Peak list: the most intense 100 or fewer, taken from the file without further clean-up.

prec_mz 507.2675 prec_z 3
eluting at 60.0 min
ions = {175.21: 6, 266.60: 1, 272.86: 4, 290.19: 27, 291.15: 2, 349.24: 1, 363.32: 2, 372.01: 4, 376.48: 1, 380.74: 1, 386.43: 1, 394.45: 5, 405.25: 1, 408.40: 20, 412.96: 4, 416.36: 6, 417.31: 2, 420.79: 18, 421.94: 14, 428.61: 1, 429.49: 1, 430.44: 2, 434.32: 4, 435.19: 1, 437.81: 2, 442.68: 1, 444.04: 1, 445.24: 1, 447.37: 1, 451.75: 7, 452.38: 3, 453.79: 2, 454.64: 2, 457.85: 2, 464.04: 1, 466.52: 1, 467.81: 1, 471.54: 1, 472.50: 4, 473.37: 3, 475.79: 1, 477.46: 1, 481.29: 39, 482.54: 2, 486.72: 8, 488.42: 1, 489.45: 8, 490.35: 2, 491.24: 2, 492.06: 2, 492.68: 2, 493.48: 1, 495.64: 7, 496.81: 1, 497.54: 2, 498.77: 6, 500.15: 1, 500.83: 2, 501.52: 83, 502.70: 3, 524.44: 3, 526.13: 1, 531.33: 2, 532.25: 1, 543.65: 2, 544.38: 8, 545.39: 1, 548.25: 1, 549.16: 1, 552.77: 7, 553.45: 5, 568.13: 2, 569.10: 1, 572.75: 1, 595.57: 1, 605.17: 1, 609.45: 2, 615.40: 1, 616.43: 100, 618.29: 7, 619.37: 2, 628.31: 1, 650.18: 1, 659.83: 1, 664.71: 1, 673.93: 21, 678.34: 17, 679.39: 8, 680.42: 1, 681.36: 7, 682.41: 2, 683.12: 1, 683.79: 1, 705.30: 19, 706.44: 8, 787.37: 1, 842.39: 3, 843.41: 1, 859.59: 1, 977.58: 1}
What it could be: {"(tmt)-GFPFHSSDIQR": "near certain"}
Molecular formula: C66[13C]4H103N18[15N]O19 | Intensity explained: 33% | Bond coverage: 6 of 10 | Organism: Mus musculus | Precursor neutral mass: 1518.781 Da | Order taken from the database: G1-F2, P3-F4, S7-D8, I9-Q10
Fragment assignments:
175.21: y1+
618.29: y5+
705.30: y6+
842.39: y7+
434.32: b2+
678.34: b4+
408.40: b5++
451.75: b6++
552.77: b8++
501.52: precursor-H2O+++
435.19: b2+ 13C
619.37: y5+ 13C
679.39: b4+ 13C
706.44: y6+ 13C
843.41: y7+ 13C

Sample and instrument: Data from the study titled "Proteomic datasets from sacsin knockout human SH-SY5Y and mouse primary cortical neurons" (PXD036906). The origin of the sample is Mus musculus. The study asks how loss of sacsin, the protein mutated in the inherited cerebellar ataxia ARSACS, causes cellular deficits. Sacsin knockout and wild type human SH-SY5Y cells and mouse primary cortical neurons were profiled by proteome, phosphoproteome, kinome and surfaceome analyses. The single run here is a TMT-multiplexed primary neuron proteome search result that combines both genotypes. The proteins were cleaved with trypsin. Dissociation method: CID. Expect fragment mass errors of up to 0.5 m/z.